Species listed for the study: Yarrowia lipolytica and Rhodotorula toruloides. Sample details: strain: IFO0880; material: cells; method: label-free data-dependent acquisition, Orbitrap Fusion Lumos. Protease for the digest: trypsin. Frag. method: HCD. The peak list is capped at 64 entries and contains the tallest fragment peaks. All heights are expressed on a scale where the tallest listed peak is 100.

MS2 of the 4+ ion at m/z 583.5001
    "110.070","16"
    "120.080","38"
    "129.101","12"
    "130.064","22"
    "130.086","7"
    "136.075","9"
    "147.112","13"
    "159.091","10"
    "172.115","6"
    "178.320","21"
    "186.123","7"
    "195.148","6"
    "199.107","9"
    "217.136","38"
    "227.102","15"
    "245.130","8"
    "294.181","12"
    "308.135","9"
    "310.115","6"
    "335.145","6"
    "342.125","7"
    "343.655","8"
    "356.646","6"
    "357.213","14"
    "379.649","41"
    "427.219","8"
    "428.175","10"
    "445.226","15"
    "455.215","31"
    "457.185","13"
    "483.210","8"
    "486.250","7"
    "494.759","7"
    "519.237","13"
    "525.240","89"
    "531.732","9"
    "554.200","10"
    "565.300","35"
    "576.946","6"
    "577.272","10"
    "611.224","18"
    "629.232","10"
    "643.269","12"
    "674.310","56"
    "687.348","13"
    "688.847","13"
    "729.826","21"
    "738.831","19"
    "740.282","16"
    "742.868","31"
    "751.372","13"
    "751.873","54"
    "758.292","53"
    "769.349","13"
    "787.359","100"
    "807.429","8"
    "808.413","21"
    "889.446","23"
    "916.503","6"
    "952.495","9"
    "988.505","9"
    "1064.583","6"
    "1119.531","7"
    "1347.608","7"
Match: FGHDWDPEC(+125.05)MVHDETLFK
Certainty: 0.99
Close rivals: n/a
PTMs: N-ethylmaleimide on C9
Elemental formula: C105H143N25O32S2
Monoisotopic mass: 2329.9772 Da
Share of listed intensity explained: 56%
Backbone bonds with an ion: 9 of 17
Observed mass: 2329.971 Da
Order not shown by the fragments: F1-D4, C9-M10, H12-L16
Marked peaks: 147.11 -> y1, 294.18 -> y2, 889.45 -> y7, 445.23 -> y7^2, 988.51 -> y8, 494.76 -> y8^2, 1347.61 -> y10, 674.31 -> y10^2, 738.83 -> y11^2, 787.36 -> y12^2, 525.24 -> y12^3, 457.19 -> b4, 643.27 -> b5, 758.29 -> b6, 379.65 -> b6^2, 428.18 -> b7^2, 129.10 -> y1-18, 130.09 -> y1-17, 486.25 -> y8-17^2, 729.83 -> y11-18^2, 740.28 -> b6-18, 199.11 -> int(PE-28), 227.10 -> int(PE), 310.12 -> int(GHD), 554.20 -> int(HDWD), 110.07 -> immonium H, 120.08 -> immonium F, 159.09 -> immonium W